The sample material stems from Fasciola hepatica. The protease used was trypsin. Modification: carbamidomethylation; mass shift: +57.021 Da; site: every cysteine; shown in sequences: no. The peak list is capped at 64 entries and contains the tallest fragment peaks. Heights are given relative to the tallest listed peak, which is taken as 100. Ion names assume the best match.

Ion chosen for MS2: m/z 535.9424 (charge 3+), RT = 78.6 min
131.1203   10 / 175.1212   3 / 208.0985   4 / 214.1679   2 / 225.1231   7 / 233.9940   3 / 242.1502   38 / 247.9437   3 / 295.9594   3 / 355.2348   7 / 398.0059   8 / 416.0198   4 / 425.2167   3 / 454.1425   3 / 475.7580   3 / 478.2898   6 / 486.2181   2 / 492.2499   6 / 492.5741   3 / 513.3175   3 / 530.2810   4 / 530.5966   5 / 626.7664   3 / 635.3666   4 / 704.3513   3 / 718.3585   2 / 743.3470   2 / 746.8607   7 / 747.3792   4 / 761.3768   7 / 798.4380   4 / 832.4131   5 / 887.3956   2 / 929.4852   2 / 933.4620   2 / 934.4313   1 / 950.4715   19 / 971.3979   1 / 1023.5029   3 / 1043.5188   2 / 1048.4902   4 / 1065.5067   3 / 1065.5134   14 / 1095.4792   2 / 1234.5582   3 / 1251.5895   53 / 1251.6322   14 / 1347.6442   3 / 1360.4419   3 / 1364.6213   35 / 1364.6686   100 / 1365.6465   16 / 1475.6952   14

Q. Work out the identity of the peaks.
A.
175.1212 → y1
478.2898 → y3
425.2167 → y7++
950.4715 → y8
1065.5067 → y9
1251.5895 → y10
1364.6686 → y11
746.8607 → y12++
242.1502 → b2
355.2348 → b3
704.3513 → y5-NH3
761.3768 → y6-NH3
832.4131 → y7-NH3
933.4620 → y8-NH3
1048.4902 → y9-NH3
1234.5582 → y10-NH3
1347.6442 → y11-NH3
1475.6952 → y12-NH3
225.1231 → b2-NH3

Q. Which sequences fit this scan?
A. LQIWDTAGQDRFR (0.99)

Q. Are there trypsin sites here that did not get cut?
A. No cut occurred after R11, so the count is 1.

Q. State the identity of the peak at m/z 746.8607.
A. Ion: y12++. m/z: 746.8607. Corresponds to the last 12 residues (QIWDTAGQDRFR), charge 2+.